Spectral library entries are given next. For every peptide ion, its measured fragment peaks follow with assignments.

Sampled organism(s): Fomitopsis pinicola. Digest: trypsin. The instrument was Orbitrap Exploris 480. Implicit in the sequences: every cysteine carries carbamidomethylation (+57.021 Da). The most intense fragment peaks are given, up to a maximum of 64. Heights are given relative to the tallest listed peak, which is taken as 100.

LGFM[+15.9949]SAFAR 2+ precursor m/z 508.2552
1. 120.081   58 imm(F)
2. 129.091   9
3. 129.102   40
4. 136.076   25
5. 147.112   15
6. 155.119   9
7. 171.113   10 b2
8. 173.127   9
9. 175.119   19 y1
10. 183.114   10
11. 185.093   14
12. 187.107   9
13. 187.144   15
14. 200.139   43
15. 214.087   8
16. 215.140   8
17. 226.550   100
18. 227.105   12
19. 228.136   10
20. 260.196   8
21. 386.521   8
22. 391.206   16
23. 402.978   12
24. 414.191   11 y7-H2O^2
25. 457.253   39
26. 464.256   8 y4
27. 551.293   25 y5
28. 585.344   11
29. 634.329   21 y6-CH4SO
30. 698.318   11 y6
31. 782.395   7
32. 786.486   10
33. 796.474   9
34. 838.422   20 y8-CH4SO
35. 902.420   12 y8
Confidence: 0.99

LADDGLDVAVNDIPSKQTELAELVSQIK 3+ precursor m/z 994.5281
1. 129.102   14 y1-H2O
2. 147.113   10 y1
3. 157.133   47 a2
4. 185.128   47 b2
5. 226.541   100
6. 226.572   23
7. 230.076   11 internal ND
8. 260.197   11 y2
9. 286.139   25 internal DGL
10. 288.084   13 internal DDG
11. 300.155   17 b3
12. 313.187   19 internal PSK
13. 329.145   9 internal VND
14. 400.182   20 internal AVND
15. 401.168   19 internal DDGL
16. 415.180   17 b4
17. 444.209   12 a5
18. 472.201   18 b5
19. 475.287   35 y4
20. 513.269   9
21. 514.255   7
22. 516.192   14
23. 557.288   9
24. 574.356   14 y5
25. 585.292   8 b6
26. 587.233   11
27. 686.299   15
28. 687.439   12 y6
29. 700.316   13 b7
30. 784.420   11
31. 799.386   10 b8
32. 816.479   18 y7
33. 827.465   7 y15-NH3^2
34. 835.968   52 y15^2
35. 855.452   10
36. 887.517   22 y8
37. 892.512   16 y16^2
38. 984.501   8
39. 1000.597   16 y9
40. 1007.039   18 y18^2
41. 1056.591   18 y19^2
42. 1057.069   20
43. 1058.094   7
44. 1083.580   10 y20-NH3^2
45. 1092.107   43 y20^2
46. 1097.581   12
47. 1129.629   11 y10
48. 1130.652   8
49. 1141.644   18 y21^2
50. 1196.652   11
51. 1199.153   27 y22^2
52. 1230.676   17 y11
53. 1231.699   8
54. 1283.669   7
55. 1284.212   20 y24^2
56. 1341.723   10 y25^2
57. 1358.764   18 y12
58. 1359.749   15
59. 1390.721   10 y26-NH3^2
60. 1399.232   16 y26^2
61. 1435.249   10
62. 1670.935   67 y15
63. 1672.898   26
64. 1784.041   9 y16
Confidence: 0.99

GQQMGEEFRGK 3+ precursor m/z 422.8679
1. 120.081   22 imm(F)
2. 129.065   50
3. 129.102   43 y1-H2O
4. 130.086   14 y1-NH3
5. 136.075   8
6. 141.066   28
7. 147.112   26 y1
8. 152.034   26
9. 158.092   7 a2
10. 158.964   9
11. 159.076   17 internal GE-CO
12. 159.112   15
13. 167.081   42
14. 169.060   62 b2-NH3
15. 175.119   8
16. 184.107   19
17. 186.087   60 b2
18. 186.123   6 y2-H2O
19. 187.071   29 internal GE
20. 189.069   10 internal MG
21. 204.134   10 y2
22. 214.101   14
23. 223.156   8
24. 226.550   38
25. 232.110   11
26. 239.114   7
27. 240.097   16
28. 242.096   7
29. 243.080   11
30. 254.155   10 y4^2
31. 278.113   7
32. 297.119   10 b3-NH3
33. 309.670   13 y5-H2O^2
34. 318.679   7 y5^2
35. 328.919   11
36. 328.962   12
37. 346.971   10
38. 360.235   14 y3
39. 374.192   9 y6-H2O^2
40. 379.209   11
41. 383.196   7 y6^2
42. 402.704   8 y7-H2O^2
43. 405.843   11
44. 411.708   61 y7^2
45. 426.272   7
46. 468.210   11
47. 477.229   19 y8^2
48. 490.268   15
49. 500.284   12
50. 507.304   43 y4
51. 523.742   13
52. 532.252   42 y9-H2O^2
53. 532.747   55 y9-NH3^2
54. 588.261   7
55. 596.773   8 y10-NH3^2
56. 618.337   11 y5-H2O
57. 619.304   10
58. 636.344   58 y5
59. 694.317   9
60. 765.389   14 y6
61. 804.389   7 y7-H2O
62. 805.390   9 y7-NH3
63. 822.408   100 y7
64. 953.452   13 y8
Confidence: 0.99

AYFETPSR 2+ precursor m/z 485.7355
1. 120.081   34 imm(F)
2. 126.055   17
3. 129.102   35
4. 130.087   13
5. 136.063   9
6. 136.076   69 imm(Y)
7. 143.118   8
8. 147.113   23
9. 150.272   6
10. 154.051   15
11. 171.077   16
12. 175.119   15 y1
13. 176.570   5
14. 178.050   13
15. 187.144   12
16. 189.087   66
17. 197.127   8
18. 207.113   46 a2
19. 215.141   7
20. 217.082   48
21. 220.927   6
22. 226.529   22
23. 226.560   100
24. 235.108   13 b2
25. 248.161   13
26. 277.120   7
27. 291.134   25
28. 349.207   21
29. 359.204   7 y3
30. 460.253   24 y4
31. 462.294   12
32. 488.272   9
33. 580.308   6
34. 589.297   21 y5
35. 597.069   6
36. 736.364   44 y6
37. 752.424   11
Confidence: 0.99